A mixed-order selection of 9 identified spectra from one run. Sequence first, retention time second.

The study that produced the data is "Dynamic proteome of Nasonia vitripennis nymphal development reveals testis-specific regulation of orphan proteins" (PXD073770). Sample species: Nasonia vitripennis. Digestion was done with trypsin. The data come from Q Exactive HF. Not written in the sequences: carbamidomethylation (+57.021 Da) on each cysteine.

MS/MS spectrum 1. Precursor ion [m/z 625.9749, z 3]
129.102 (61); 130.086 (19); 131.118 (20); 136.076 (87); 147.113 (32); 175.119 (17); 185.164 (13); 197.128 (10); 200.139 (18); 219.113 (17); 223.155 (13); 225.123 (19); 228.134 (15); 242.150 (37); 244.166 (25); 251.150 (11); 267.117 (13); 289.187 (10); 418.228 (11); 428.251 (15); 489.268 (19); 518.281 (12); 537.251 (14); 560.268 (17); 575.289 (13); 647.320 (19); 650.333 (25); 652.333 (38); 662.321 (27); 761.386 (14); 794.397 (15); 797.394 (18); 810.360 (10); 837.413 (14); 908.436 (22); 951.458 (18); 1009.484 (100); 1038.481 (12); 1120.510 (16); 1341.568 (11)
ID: KFNM(ox)LFQNGQYAEAAK (prob. 99%)
Peak annotations:
y1-H2O	129.10
y1-NH3	130.09
imm. Y	136.08
y1	147.11
y2-H2O	200.14
y3	289.19
y4	418.23
y5	489.27
b4	537.25
b5	650.33
y6	652.33
b6	797.39
y8	837.41
b7-NH3	908.44
y9	951.46
RT: 46.0 min

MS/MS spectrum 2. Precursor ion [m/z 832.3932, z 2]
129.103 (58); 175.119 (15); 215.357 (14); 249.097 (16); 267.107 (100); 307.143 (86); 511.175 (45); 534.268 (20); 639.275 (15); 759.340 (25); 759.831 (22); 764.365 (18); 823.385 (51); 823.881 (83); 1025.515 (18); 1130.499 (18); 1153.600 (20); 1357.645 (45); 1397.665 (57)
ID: HEEDKSKFENLCK (prob. 99%)
Peak annotations:
y1-H2O	129.10
b2-H2O	249.10
b2	267.11
y2	307.14
b4	511.18
y4	534.27
b5	639.28
b12++	759.34
prec-H2O++	823.39
prec-NH3++	823.88
y8	1025.52
b9	1130.50
y9	1153.60
b11	1357.65
y11	1397.67
RT: 16.5 min

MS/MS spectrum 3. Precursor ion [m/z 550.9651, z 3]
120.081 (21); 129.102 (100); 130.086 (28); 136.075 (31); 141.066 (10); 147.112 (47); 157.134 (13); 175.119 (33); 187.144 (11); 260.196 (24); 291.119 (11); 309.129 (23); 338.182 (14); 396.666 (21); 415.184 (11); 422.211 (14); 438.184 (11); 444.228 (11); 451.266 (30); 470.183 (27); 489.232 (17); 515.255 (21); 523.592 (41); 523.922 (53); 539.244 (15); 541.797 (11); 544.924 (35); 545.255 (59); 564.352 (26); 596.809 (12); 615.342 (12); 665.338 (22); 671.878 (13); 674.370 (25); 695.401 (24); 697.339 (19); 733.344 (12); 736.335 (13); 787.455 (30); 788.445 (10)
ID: GNHIANEKIDDAIIK (prob. 99%)
Peak annotations:
y1-H2O	129.10
y1-NH3	130.09
y1	147.11
y3++	187.14
y2	260.20
b3-H2O	291.12
b3	309.13
internal-IDDA	415.18
b4	422.21
y11++	615.34
y12++	671.88
y6	674.37
b7	736.34
y7	787.46
RT: 33.7 min

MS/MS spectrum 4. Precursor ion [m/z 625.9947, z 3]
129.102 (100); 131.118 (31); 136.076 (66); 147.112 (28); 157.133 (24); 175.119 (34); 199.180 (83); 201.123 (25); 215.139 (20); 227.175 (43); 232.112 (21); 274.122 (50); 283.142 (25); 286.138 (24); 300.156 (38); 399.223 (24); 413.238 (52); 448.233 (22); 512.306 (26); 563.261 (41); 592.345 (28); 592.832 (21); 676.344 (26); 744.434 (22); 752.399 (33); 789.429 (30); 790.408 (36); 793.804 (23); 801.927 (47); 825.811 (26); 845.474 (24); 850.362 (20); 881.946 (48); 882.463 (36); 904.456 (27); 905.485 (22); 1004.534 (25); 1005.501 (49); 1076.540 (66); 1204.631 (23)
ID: ICVGELKATDLIDCIR (prob. 99%)
Peak annotations:
y1	175.12
b2	274.12
internal-VGE	286.14
internal-GEL	300.16
internal-VGEL	399.22
y3	448.23
y4	563.26
y5	676.34
y13++	752.40
y6	789.43
y14++	801.93
y15++	881.95
y7	904.46
y8	1005.50
y9	1076.54
y10	1204.63
RT: 76.6 min

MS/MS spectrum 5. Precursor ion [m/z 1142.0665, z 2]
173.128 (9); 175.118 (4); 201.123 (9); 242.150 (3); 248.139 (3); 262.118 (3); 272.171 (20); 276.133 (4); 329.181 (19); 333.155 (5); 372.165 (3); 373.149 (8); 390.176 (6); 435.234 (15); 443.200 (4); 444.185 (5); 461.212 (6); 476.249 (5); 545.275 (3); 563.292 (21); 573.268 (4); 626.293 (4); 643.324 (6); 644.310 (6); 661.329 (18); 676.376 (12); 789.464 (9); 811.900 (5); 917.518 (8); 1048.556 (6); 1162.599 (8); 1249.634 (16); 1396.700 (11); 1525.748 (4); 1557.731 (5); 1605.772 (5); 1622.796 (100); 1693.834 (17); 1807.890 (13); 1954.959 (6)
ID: SIQFNAPEFSNMQLIQYPR (prob. 99%)
Peak annotations:
a2	173.13
y1	175.12
b2	201.12
internal-IQ	242.15
internal-QF-CO	248.14
internal-FN	262.12
y2	272.17
internal-QF	276.13
b3	329.18
internal-FNA	333.16
internal-QFN	390.18
y3	435.23
internal-QFNA	461.21
b4	476.25
y4	563.29
b5-NH3	573.27
b6-H2O	643.32
b6	661.33
y5	676.38
y6	789.46
y13++	811.90
y7	917.52
y8	1048.56
y9	1162.60
y10	1249.63
y11	1396.70
y12	1525.75
y13-NH3	1605.77
y13	1622.80
y14	1693.83
y15	1807.89
y16	1954.96
RT: 82.9 min

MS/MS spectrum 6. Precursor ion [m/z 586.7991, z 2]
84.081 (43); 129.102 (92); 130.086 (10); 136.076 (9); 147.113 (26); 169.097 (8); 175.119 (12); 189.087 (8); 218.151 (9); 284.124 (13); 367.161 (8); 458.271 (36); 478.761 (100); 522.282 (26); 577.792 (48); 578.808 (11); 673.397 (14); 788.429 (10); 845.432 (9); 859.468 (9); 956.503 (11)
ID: ESPADSKPSVR (prob. 99%)
Peak annotations:
imm. K-NH3	84.08
internal-PA	169.10
y1	175.12
a2	189.09
internal-PAD	284.12
b4-H2O	367.16
y4	458.27
y9++	478.76
y10++	522.28
prec-H2O++	577.79
y6	673.40
y7	788.43
y8	859.47
y9	956.50
RT: 12.2 min

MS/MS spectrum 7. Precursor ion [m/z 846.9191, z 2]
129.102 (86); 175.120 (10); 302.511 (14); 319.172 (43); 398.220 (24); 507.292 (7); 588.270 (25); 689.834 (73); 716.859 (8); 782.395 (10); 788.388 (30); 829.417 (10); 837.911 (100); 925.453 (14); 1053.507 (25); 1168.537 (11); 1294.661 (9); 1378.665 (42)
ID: EGKPLDQHSLGPDGSR (prob. 99%)
Peak annotations:
y1	175.12
y3	319.17
b5-H2O	507.29
y6	588.27
y13++	689.83
y15++	782.40
y8	788.39
prec-H2O++	837.91
y9	925.45
y10	1053.51
y11	1168.54
y13	1378.67
RT: 20.8 min

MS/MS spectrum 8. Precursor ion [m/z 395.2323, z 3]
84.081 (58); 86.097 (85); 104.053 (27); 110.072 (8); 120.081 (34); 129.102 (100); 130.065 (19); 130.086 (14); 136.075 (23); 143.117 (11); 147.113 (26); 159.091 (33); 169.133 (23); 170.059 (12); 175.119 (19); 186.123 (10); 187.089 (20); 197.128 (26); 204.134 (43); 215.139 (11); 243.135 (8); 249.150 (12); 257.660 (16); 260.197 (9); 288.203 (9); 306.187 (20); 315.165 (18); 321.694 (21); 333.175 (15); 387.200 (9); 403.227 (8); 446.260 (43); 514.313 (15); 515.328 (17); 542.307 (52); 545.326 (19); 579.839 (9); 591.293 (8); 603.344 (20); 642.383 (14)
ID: KLGGWPVLEGK (prob. 99%)
Peak annotations:
imm. K-NH3	84.08
imm. L/I	86.10
y1-H2O	129.10
y1-NH3	130.09
y1	147.11
imm. W	159.09
internal-PV-CO	169.13
y2-H2O	186.12
internal-PV	197.13
y2	204.13
internal-LE-CO	215.14
internal-LE	243.14
y3-H2O	315.17
y6++	321.69
y3	333.18
y4	446.26
a5	514.31
b5	542.31
y5	545.33
y6	642.38
RT: 52.2 min

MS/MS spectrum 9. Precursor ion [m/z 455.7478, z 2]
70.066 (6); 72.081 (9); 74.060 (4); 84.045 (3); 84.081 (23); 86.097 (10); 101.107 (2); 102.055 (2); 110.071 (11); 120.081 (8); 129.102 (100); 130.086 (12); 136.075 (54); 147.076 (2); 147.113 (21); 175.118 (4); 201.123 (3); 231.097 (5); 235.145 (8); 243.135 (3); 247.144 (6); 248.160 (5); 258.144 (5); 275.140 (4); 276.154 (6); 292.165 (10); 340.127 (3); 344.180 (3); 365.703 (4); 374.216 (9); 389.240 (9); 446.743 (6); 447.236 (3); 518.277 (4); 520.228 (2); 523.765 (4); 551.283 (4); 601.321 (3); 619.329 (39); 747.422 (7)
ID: YKTELEK (prob. 99%)
Peak annotations:
imm. T	74.06
imm. E-H2O	84.05
imm. K-NH3	84.08
imm. L/I	86.10
imm. K	101.11
imm. E	102.06
y1-H2O	129.10
y1-NH3	130.09
imm. Y	136.08
y1	147.11
internal-TE	231.10
internal-EL	243.14
y2-H2O	258.14
b2-NH3	275.14
y2	276.15
b2	292.17
internal-TEL	344.18
y6-NH3++	365.70
y6++	374.22
y3	389.24
prec-H2O++	446.74
prec-NH3++	447.24
y4	518.28
y5-H2O	601.32
y5	619.33
y6	747.42
RT: 13.5 min